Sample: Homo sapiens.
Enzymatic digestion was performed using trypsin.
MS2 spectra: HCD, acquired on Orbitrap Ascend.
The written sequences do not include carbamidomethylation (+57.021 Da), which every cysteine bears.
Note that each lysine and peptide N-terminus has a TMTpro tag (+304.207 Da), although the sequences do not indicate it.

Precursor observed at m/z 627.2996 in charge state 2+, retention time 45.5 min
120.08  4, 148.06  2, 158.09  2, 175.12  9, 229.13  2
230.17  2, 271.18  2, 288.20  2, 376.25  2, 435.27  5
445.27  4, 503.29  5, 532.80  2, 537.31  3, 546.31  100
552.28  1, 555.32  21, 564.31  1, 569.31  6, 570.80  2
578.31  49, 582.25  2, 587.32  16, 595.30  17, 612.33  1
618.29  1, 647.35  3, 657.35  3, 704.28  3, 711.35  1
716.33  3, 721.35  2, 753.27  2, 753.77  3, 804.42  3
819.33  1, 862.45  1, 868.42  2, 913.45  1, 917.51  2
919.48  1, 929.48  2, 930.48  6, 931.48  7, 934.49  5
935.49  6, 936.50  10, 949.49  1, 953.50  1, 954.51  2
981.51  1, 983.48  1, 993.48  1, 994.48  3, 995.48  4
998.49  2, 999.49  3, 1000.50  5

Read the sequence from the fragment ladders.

The precursor ion (m/z 627.2996, charge 2+) has a neutral mass of 1252.585 Da.

y ions read from the C-terminal end; the starting point is water plus a proton (19.018):
y1 175.12: +156.10 = R
y2 288.20: +113.08 = L/I
y3 435.27: +147.07 = F
y4 564.31: +129.04 = E
y5 711.35: +147.04 = M(+15.99)
Gap between the last y ion and the whole peptide (MH+): 542.24 = a gap, left open

b series, reading in from the N-terminus, initial value a proton (1.007):
b1 376.25: +375.24 = A with the terminal +304.21
b? 819.33: +443.08 = a gap, left open
Remainder from the last b ion to MH+ minus water: 416.25 = a gap, left open

The complement of y 711.35 lies 167.00 from b 376.25: S(+79.97)

Matched peptide: AS[Phospho]M[Oxidation]EFLR. Calculated mass: 1252.585 Da. Caveat: nothing in these steps tells L from I.

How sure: 0.99
Matched peaks: 175.12: y1, 288.20: y2, 435.27: y3, 564.31: y4, 711.35: y5, 376.25: b1, 819.33: b4, 158.09: y1-NH3, 271.18: y2-NH3, 647.35: y5-CH4SO, 445.27: b2-H3PO4, 721.35: b4-H3PO4, 868.42: b5-H3PO4, 981.51: b6-H3PO4, 578.31: p-H3PO4++, 595.30: p-CH4SO++, 618.29: p-H2O++, 120.08: imm(F)